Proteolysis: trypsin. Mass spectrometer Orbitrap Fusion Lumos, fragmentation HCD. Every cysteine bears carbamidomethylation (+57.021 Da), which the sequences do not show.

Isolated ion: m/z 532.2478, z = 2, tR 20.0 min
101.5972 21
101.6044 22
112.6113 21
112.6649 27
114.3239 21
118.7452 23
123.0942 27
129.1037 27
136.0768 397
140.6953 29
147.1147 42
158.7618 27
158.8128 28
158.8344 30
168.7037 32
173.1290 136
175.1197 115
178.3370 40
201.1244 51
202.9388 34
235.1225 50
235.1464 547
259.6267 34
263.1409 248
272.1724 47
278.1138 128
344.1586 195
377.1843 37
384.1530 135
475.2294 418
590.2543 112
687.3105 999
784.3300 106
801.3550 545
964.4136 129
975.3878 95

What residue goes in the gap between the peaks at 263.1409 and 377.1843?
A residue mass of 114.0429, that of asparagine (N), matches the observed gap of 114.0434.

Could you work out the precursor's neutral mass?
Evaluating 2 × (m/z − 1.00728) gives 1062.481 Da.

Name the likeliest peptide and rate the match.
VYNPDGQDR
Match probability: 0.99

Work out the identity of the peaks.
{"immonium Y": 136.0768, "y(1)": 175.1197, "a(2)": 235.1464, "b(2)": 263.1409, "YN internal": 278.1138, "y(6)(2+)": 344.1586, "b(3)": 377.1843, "NPDG internal": 384.1530, "y(4)": 475.2294, "y(5)": 590.2543, "y(6)": 687.3105, "y(7)-NH3": 784.3300, "y(7)": 801.3550, "y(8)": 964.4136}

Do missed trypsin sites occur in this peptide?
There are none.

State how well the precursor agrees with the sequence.
The computed m/z is 532.2438; the error is therefore +7.5 ppm.

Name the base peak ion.
The peak at m/z 687.3105 belongs to y(6), i.e. the last 6 residues (PDGQDR), charge 1+.